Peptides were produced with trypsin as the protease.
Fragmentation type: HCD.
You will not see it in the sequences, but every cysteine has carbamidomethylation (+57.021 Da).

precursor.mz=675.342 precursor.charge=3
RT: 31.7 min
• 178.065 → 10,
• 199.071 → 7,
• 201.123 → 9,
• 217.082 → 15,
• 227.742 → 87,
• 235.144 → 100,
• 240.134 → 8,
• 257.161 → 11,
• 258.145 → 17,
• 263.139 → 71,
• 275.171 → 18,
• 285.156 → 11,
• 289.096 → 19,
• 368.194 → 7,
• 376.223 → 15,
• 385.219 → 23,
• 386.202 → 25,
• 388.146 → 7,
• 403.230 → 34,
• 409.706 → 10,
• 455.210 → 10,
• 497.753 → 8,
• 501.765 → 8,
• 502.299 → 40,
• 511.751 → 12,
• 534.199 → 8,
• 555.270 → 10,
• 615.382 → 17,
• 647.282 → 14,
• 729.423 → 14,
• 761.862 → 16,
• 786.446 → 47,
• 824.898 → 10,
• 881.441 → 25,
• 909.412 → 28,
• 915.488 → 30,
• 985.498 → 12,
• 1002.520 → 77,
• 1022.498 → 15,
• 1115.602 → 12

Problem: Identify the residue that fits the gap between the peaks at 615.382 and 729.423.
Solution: Measured gap 114.041 versus residue mass 114.043: a match to asparagine (N).

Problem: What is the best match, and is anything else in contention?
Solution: YVISGTCQISEGNLVQQK
Assignment confidence: 99%

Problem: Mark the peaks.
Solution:
m/z 199.071: internal-SE-H2O
m/z 201.123: internal-IS
m/z 217.082: internal-SE
m/z 235.144: a2
m/z 257.161: y2-H2O
m/z 258.145: y2-NH3
m/z 263.139: b2
m/z 275.171: y2
m/z 285.156: internal-GNL
m/z 289.096: internal-CQ
m/z 376.223: b3
m/z 385.219: y3-H2O
m/z 386.202: y3-NH3
m/z 388.146: internal-SEGN
m/z 403.230: y3
m/z 501.765: y9++
m/z 502.299: y4
m/z 615.382: y5
m/z 729.423: y6
m/z 786.446: y7
m/z 824.898: y15++
m/z 881.441: y16++
m/z 909.412: b8
m/z 915.488: y8
m/z 985.498: y9-NH3
m/z 1002.520: y9
m/z 1022.498: b9
m/z 1115.602: y10

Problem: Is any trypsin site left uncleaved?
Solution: No site was missed.

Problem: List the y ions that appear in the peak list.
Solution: y2, y3, y4, y5, y6, y7, y8, y9, y10, y15 and y16.

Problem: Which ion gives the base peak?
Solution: m/z 235.144 = a2; the first 2 residues (YV), charge 1+, minus CO.